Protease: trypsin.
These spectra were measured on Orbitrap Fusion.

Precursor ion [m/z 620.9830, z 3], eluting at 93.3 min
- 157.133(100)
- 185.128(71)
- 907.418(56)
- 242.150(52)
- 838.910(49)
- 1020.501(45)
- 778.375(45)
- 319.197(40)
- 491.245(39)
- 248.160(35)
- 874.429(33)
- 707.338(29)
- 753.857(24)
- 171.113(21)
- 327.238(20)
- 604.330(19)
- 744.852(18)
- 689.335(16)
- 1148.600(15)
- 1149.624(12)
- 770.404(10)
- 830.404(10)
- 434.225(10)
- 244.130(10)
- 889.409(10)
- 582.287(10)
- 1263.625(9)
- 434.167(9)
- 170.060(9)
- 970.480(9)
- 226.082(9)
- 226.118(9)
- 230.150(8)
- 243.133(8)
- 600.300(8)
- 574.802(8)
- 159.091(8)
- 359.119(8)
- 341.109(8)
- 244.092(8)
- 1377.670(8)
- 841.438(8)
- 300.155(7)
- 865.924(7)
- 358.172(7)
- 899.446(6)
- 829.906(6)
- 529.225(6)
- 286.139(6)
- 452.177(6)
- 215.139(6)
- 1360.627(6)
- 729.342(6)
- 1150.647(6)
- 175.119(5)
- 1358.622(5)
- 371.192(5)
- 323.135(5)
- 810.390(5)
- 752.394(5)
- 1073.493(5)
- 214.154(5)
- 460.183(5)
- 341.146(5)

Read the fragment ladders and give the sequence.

The precursor is at m/z 620.9830, its charge is 3+, and its neutral mass is 1859.927 Da.

y series, read from the C-terminus, beginning at water plus a proton (19.018):
y2 248.160: +229.142 = maybe K + T; order not shown
y3 319.197: +71.037 = A
y4 434.225: +115.028 = D
y5 491.245: +57.020 = G
y6 604.330: +113.085 = L/I
y7 707.338: +103.008 = C
y8 778.375: +71.037 = A
y9 907.418: +129.043 = E
y10 1020.501: +113.083 = L/I
y11 1148.600: +128.099 = K
y12 1263.625: +115.025 = D
y13 1377.670: +114.045 = N
MH+ exceeds the last y ion by 483.26, corresponding to a stretch of undetermined residues

The b ions, taken from the N-terminus, build up from a proton (1.007):
b2 185.128: +184.121 = maybe A + L/I; order not shown
b3 242.150: +57.022 = G
b(n) 841.438: +599.288 = a stretch of undetermined residues

From b 242.150, y 1377.670 and the neutral mass: 242.12 = maybe E + L/I, or K + N; order not shown

Result: {184.121}G{242.12}NDKLEACLGDA{229.142}, incomplete where a mass is shown. Each L may be isoleucine.

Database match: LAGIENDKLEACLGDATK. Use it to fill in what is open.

LA accounts for the 184.121 gap (calc. 184.121).
IE accounts for the 242.12 gap (calc. 242.127).
TK accounts for the 229.142 gap (calc. 229.143).
Its calculated mass is 1859.930 Da, and the precursor gives 1859.927.

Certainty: firm
Annotation: 157.133 is a2; 171.113 is int(GI); 185.128 is b2; 214.154 is a3; 215.139 is int(IE-CO); 226.082 is int(EN-H2O); 230.150 is y2-H2O; 242.150 is b3; 243.133 is int(IE); 244.092 is int(EN); 244.130 is int(DK); 248.160 is y2; 286.139 is int(LGD); 300.155 is int(GIE); 319.197 is y3; 341.109 is int(END-H2O); 358.172 is int(NDK); 359.119 is int(END); 371.192 is int(AGIE); 434.225 is y4; 491.245 is y5; 574.802 is y11(2+); 604.330 is y6; 689.335 is y13(2+); 707.338 is y7; 744.852 is y14-H2O(2+); 753.857 is y14(2+); 778.375 is y8; 829.906 is y16-H2O(2+); 830.404 is y16-NH3(2+); 838.910 is y16(2+); 841.438 is b8; 874.429 is y17(2+); 889.409 is y9-H2O; 907.418 is y9; 1020.501 is y10; 1148.600 is y11; 1263.625 is y12; 1360.627 is y13-NH3; 1377.670 is y13